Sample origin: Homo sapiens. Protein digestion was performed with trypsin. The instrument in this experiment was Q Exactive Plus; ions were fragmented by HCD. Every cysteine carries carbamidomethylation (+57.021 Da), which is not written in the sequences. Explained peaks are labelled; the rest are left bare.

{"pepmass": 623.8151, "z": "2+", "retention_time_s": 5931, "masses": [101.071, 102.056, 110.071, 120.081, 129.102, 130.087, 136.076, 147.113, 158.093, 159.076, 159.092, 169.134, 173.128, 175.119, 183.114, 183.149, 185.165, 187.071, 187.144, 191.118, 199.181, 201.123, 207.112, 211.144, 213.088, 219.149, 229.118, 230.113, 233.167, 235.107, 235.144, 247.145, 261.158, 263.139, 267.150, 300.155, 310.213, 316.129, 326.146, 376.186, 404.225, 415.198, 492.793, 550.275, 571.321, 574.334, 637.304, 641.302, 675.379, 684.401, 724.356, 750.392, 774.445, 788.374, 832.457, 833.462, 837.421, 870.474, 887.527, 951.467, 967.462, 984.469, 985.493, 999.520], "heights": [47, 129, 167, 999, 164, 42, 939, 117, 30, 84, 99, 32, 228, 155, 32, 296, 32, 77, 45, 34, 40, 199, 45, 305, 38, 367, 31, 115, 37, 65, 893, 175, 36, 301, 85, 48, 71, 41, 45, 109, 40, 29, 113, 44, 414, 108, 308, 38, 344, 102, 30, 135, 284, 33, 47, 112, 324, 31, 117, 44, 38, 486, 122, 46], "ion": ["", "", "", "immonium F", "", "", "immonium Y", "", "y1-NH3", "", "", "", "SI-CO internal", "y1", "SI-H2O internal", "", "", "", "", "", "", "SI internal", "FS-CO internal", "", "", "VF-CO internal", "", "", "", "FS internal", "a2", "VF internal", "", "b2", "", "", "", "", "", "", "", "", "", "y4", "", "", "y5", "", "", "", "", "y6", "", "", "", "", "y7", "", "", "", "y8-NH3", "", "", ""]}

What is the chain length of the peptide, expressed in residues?
10 residues long.

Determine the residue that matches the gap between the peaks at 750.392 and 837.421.
Spacing 87.029 -> serine (S), residue mass 87.032.

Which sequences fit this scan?
YVFSISNNFR (0.99)